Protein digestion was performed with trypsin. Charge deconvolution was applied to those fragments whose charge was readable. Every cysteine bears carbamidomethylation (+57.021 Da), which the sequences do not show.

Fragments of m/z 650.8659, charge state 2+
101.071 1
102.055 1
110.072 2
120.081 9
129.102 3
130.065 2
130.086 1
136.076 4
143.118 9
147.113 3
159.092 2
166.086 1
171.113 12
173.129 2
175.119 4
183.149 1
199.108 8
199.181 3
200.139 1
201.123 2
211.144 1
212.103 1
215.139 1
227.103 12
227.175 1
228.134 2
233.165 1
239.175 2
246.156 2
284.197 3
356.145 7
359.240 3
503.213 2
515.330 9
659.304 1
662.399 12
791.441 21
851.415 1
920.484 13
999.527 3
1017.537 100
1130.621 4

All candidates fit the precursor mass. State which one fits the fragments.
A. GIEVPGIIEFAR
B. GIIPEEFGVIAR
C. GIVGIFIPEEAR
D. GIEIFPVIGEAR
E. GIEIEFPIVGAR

Pick B, GIIPEEFGVIAR.

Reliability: 99%
Labelled peaks: 1017.537: y9, 791.441: y7, 920.484: y8, 227.103: internal-PE, 662.399: y6, 171.113: b2, 515.330: y5, 143.118: a2, 120.081: imm. F, 199.108: internal-PE-CO, 356.145: internal-PEE, 1130.621: y10, 175.119: y1, 284.197: b3, 999.527: y9-H2O, 199.181: internal-II-CO, 359.240: y3, 246.156: y2, 503.213: internal-PEEF, 102.055: imm. E, 183.149: internal-IP-CO, 227.175: internal-II, 211.144: internal-IP, 659.304: internal-PEEFGV